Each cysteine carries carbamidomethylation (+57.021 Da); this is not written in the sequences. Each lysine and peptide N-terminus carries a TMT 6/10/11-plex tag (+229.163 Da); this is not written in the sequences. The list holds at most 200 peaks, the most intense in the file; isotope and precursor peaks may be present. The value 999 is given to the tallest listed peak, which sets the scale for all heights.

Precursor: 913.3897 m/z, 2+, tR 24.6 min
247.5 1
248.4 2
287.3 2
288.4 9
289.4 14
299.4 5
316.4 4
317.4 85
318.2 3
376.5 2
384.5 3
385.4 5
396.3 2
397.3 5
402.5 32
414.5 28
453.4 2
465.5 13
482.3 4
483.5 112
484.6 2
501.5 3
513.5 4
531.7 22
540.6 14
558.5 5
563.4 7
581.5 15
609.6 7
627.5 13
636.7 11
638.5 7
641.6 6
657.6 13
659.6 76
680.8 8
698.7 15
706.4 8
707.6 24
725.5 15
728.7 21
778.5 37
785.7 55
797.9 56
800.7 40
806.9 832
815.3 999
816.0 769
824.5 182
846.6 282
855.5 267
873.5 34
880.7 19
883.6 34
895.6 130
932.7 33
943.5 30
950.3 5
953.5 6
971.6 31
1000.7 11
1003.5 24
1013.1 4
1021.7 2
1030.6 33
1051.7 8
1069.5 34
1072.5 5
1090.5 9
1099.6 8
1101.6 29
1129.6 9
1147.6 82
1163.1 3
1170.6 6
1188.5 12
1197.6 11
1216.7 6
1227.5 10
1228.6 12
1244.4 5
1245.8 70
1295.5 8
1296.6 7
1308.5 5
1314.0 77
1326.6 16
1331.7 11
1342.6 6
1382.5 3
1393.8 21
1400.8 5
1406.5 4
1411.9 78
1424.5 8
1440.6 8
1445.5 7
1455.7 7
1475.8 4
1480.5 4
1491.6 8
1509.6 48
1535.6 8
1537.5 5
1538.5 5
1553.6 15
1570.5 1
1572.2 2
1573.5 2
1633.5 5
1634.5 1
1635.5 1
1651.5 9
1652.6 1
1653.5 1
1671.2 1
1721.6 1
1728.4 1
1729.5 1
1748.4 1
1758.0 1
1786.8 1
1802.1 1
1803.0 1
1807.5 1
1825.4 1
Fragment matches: 483.5 b3-H3PO4 | 317.4 b1 | 1147.6 y11-H3PO4 | 1411.9 y13-H3PO4 | 659.6 y5 | 1245.8 y11 | 785.7 y7-H3PO4 | 1509.6 y13 | 778.5 b6-H2O | 883.6 y7 | 1069.5 b9-H3PO4 | 1030.6 y8 | 932.7 y8-H3PO4 | 402.5 y3 | 943.5 b7 | 1101.6 y9 | 414.5 b2 | 707.6 b5-H2O | 1003.5 y9-H3PO4 | 728.7 y6-H3PO4 | 627.5 b5-H3PO4 | 484.6 b3-H3PO4 isotope
Peptide candidates:
  SPS[Phospho]GSAFGS[Phospho]QENLR | highly likely
  S[Phospho]PSGSAFGS[Phospho]QENLR | less likely
Localization is not certain.
Calculated mass: 1824.7648 Da
From protein: Dedicator of cytokinesis protein 7 (DOCK7, Q96N67)
Precursor neutral mass: 1824.765 Da

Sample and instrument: This one is from Homo sapiens. Experimental condition: strain: ALL-5 primary acute lymphoblastic leukemia cells; material: cells (G1 phase, elutriated); health: acute lymphoblastic leukemia; medium: Iscove's Modified Dulbecco's Medium with supplements; extract: phosphopeptide enriched (TiO2 and Fe-NTA). Protease for the digest: trypsin. Spectra from Orbitrap Fusion Lumos. Expect fragment mass errors of up to 0.5 m/z.